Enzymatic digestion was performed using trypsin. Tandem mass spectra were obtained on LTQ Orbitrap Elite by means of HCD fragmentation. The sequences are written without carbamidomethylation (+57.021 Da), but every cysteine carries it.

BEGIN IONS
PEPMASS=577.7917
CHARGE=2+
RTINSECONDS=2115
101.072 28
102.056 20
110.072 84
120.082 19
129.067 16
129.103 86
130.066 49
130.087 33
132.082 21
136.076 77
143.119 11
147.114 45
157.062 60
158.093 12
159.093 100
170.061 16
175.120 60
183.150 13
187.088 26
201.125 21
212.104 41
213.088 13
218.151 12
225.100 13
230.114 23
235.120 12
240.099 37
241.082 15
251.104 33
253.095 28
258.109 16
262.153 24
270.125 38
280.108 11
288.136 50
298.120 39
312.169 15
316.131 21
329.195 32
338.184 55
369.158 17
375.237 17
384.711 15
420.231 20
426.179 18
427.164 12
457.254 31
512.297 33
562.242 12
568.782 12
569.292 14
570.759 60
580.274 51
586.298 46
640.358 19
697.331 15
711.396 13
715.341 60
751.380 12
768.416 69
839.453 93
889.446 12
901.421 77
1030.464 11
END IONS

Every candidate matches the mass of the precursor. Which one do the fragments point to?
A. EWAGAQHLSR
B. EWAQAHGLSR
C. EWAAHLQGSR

Answer: A (EWAGAQHLSR).

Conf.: 0.99
Peak assignments: {"imm. Q": 101.072, "a1": 102.056, "imm. H": 110.072, "y1-NH3": 158.093, "imm. W": 159.093, "y1": 175.120, "y2": 262.153, "a2": 288.136, "b2-H2O": 298.120, "y5-NH3²⁺": 312.169, "b2": 316.131, "int(HLS)": 338.184, "b3-H2O": 369.158, "y3": 375.237, "y7²⁺": 384.711, "y8²⁺": 420.231, "b4-H2O": 426.179, "y4": 512.297, "p-H2O²⁺": 568.782, "y5": 640.358, "y6": 711.396, "y7": 768.416, "y8": 839.453}